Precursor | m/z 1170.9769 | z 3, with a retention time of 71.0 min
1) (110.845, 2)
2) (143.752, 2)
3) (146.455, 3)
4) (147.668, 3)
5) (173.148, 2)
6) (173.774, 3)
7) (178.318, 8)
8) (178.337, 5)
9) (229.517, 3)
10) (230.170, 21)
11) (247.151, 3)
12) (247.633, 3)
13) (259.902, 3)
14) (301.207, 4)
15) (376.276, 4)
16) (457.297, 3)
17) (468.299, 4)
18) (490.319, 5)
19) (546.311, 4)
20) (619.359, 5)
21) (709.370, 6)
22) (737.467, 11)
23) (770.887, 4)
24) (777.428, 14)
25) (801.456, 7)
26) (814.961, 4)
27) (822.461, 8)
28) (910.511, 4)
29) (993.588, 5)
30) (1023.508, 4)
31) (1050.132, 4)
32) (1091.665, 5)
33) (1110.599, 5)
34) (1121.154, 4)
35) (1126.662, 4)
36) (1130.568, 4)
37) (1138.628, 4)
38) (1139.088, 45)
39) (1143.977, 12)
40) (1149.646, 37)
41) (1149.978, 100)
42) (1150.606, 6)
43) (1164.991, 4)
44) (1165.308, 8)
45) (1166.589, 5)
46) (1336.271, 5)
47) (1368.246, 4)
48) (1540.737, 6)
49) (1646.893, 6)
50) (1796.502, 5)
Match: (tmt)-LNVTEQEK(tmt)IDK(tmt)LM(ox)IEMDGTENK(tmt)
Conf.: likely
Lower-ranked matches: (tmt)-LNVTEQEK(tmt)IDK(tmt)LMIEM(ox)DGTENK(tmt) (unlikely)
The site of the modification is ambiguous.
Protein's organism: Homo sapiens
What each peak is (first sequence):
ion	m/z
tag ion	230.170
y1	376.276
b2	457.297
y2	490.319
y3	619.359
y5	777.428
b10^2+	814.961
b11^2+	993.588
y7	1023.508
b12^2+	1050.132
p-64^3+	1149.646
p-64^3+ iso1	1149.978
p-18^3+	1164.991
p-17^3+	1165.308

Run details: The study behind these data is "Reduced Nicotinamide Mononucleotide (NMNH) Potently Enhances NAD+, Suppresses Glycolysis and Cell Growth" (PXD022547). The sample material stems from Homo sapiens. Experimental condition: material: cultured cells. Protease: trypsin. The instrument in this experiment was Orbitrap Fusion Lumos; ions were fragmented by HCD.